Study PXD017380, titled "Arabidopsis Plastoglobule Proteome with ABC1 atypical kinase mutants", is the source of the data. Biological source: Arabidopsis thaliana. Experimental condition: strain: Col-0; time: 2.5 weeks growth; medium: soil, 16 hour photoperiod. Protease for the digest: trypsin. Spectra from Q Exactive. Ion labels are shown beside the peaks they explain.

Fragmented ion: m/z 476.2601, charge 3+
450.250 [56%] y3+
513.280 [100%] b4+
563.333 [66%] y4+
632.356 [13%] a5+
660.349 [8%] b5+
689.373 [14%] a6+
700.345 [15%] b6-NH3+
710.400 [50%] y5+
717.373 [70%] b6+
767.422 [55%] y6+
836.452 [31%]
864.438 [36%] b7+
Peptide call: RLENFGFIQFR
Reliability: almost certain, 99%
Alternatives: nothing close
PTMs: none; Molecular formula: C67H99N19O16; Calculated mass: 1425.7517 Da; Error: +4.7 ppm; Share of listed intensity explained: 94%; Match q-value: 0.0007